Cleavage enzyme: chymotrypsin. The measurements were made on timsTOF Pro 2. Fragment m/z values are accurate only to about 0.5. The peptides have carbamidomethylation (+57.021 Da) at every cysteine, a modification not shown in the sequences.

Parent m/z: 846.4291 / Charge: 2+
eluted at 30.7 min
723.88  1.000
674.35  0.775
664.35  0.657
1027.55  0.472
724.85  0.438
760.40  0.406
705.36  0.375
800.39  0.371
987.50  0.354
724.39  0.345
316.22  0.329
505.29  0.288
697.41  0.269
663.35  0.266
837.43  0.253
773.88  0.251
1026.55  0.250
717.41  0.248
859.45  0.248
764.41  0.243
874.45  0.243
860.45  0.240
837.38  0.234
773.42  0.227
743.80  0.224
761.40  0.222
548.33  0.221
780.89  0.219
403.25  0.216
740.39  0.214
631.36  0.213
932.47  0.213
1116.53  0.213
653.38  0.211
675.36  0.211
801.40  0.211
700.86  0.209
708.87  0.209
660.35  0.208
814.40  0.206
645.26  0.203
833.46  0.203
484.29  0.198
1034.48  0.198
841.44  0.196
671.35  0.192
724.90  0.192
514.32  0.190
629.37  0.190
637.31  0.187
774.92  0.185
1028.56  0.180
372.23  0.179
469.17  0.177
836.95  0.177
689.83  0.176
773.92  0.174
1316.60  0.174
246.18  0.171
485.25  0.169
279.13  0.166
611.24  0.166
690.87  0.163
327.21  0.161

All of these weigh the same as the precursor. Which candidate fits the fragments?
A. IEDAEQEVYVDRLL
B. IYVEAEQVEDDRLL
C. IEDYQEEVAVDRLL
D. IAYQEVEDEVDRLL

Pick B, IYVEAEQVEDDRLL.

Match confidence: 99%
Fragment annotation:
| m/z | ion |
|---|---|
| 631.36 | y5 |
| 760.40 | y6 +E |
| 859.45 | y7 +V |
| 987.50 | y8 +Q |
| 1116.53 | y9 +E |
| 1316.60 | y11 +EA |
| 505.29 | b4 |
| 705.36 | b6 +AE |
| 833.46 | b7 +Q |
| 932.47 | b8 +V |
| 724.39 | b12(2+) |
| 841.44 | y7-H2O |
| 548.33 | a5 |
| 780.89 | b13(2+) or y13-H2O(2+) |
| 837.43 | precursor-H2O(2+) |
| 761.40 | y6 13C |